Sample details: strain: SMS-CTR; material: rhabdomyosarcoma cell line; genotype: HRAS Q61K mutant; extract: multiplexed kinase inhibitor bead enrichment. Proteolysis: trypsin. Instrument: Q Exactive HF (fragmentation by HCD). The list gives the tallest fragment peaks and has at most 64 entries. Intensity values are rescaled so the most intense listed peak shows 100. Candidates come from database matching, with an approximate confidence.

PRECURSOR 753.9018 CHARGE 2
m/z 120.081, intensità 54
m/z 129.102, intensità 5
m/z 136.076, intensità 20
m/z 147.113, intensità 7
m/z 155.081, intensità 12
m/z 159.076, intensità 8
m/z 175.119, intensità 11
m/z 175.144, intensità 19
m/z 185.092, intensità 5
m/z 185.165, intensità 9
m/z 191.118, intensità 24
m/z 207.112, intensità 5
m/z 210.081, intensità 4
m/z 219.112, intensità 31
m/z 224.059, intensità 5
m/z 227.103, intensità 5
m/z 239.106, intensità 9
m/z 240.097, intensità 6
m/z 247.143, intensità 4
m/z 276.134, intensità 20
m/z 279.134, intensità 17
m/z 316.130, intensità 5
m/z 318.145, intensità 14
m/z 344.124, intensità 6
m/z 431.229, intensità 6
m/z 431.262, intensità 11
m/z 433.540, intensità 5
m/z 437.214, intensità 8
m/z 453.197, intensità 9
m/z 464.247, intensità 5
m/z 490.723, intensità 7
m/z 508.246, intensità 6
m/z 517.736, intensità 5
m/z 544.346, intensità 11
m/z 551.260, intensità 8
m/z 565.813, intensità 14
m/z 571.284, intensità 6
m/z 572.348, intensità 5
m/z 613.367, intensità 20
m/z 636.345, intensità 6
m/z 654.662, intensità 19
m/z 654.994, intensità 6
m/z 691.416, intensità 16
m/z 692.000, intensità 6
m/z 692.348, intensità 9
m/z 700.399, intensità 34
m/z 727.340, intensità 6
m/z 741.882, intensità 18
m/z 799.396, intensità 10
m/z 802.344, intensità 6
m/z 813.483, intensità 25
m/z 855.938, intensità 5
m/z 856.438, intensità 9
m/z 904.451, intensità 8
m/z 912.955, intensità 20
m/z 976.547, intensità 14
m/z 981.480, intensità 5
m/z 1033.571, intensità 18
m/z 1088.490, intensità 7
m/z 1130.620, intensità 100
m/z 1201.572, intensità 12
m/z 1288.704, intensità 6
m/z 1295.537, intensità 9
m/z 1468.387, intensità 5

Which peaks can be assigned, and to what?
y1 175.119; y5 613.367; y6 700.399; y7 813.483; y8 976.547; y9 1033.571; y10 1130.620; y10^2+ 565.813; b2 219.112; b3 276.134; a2 191.118; PG internal 155.081; GT internal 159.076; SP internal 185.092; PE internal 227.103; PGY internal 318.145; PGYL internal 431.229; immonium F 120.081; immonium Y 136.076

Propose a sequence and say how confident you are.
FAGTPGYLSPEVLR
Estimated confidence: almost certain, 99%

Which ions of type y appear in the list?
y1, y5, y6, y7, y8, y9 and y10.